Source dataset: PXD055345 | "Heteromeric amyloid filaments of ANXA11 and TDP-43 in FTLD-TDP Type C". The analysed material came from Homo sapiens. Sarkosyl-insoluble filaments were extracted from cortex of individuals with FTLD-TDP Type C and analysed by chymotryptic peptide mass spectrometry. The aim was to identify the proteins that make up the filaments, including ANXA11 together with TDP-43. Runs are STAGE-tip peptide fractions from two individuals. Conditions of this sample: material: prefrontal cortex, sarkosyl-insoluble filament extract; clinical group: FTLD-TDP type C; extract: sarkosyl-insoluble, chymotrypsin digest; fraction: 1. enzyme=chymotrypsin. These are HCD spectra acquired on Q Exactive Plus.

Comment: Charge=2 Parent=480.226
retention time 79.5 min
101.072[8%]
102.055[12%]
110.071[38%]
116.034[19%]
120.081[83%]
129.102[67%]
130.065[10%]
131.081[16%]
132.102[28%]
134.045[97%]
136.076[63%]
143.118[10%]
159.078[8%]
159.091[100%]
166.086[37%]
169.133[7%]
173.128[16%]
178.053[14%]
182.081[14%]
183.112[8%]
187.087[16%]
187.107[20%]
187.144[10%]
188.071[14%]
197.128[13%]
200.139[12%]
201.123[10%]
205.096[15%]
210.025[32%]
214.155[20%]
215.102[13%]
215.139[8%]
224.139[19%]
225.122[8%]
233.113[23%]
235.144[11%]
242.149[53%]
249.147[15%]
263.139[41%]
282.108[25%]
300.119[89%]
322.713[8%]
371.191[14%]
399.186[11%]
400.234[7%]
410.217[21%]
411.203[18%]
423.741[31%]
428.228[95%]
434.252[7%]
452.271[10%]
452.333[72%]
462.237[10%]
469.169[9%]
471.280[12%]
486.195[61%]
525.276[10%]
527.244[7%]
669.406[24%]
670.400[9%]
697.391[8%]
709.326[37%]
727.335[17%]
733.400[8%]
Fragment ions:
ion	m/z
y1+ +D	134.045
y2+ +V	233.113
b2+ +QL	242.149
b3+ +W	428.228
b4+ +P	525.276
b6+ +SD	727.335
y1-H2O+	116.034
y2-H2O+	215.102
b2-H2O+	224.139
b2-NH3+	225.122
b3-H2O+	410.217
b3-NH3+	411.203
b6-H2O+	709.326
a1+	101.072
a2+	214.155
a3+	400.234
internal PSD-H2O	282.108
internal PSD	300.119
internal PSDV	399.186
internal WPSD	486.195
imm(W)	159.091
Peptide: QLWPSDVD
Posterior probability: 99%
Modified residues: none
Backbone bonds with an ion: 5 of 7
Source protein: 2',3'-cyclic-nucleotide 3'-phosphodiesterase (CNP, P09543)
Taxon: Homo sapiens
Stretches of unproven order: Q1-L2, S5-D6